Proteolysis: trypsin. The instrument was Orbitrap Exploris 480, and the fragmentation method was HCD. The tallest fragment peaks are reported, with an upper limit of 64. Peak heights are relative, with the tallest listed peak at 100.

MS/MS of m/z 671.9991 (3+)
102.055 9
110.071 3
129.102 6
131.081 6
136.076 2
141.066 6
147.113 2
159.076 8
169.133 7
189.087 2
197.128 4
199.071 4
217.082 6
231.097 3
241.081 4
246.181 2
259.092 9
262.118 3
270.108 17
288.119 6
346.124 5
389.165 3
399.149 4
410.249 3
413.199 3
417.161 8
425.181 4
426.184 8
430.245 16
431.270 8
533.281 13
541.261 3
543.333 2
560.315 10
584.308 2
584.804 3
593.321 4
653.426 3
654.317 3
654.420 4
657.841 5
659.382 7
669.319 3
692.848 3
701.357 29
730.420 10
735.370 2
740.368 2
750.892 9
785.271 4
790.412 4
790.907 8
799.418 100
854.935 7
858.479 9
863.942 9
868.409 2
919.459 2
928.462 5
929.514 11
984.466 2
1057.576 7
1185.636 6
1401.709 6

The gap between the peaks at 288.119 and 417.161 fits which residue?
The spacing comes out at 129.042. That corresponds to glutamate (E), residue mass 129.043.

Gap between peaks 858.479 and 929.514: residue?
Delta = 71.035; match: alanine (A) (residue mass 71.037).

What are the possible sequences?
ASEEPVSEQQAQAVEGARK
Posterior probability: 99%

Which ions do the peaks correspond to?
147.113 is y1; 431.270 is y4; 560.315 is y5; 659.382 is y6; 730.420 is y7; 858.479 is y8; 929.514 is y9; 1057.576 is y10; 1185.636 is y11; 593.321 is y11 2+; 657.841 is y12 2+; 1401.709 is y13; 701.357 is y13 2+; 750.892 is y14 2+; 799.418 is y15 2+; 863.942 is y16 2+; 928.462 is y17 2+; 159.076 is b2; 288.119 is b3; 417.161 is b4; 129.102 is y1-H2O; 584.804 is y11-NH3 2+; 692.848 is y13-NH3 2+; 790.412 is y15-H2O 2+; 790.907 is y15-NH3 2+; 854.935 is y16-H2O 2+; 919.459 is y17-H2O 2+; 141.066 is b2-H2O; 270.108 is b3-H2O; 399.149 is b4-H2O; 131.081 is a2; 389.165 is a4; 169.133 is internal PV-CO; 189.087 is internal SE-CO; 197.128 is internal PV; 199.071 is internal SE-H2O; 217.082 is internal SE; 231.097 is internal EE-CO; 241.081 is internal EE-H2O; 259.092 is internal EE; 346.124 is internal SEE; 541.261 is internal PVSEQ; 669.319 is internal PVSEQQ; 102.055 is imm(E)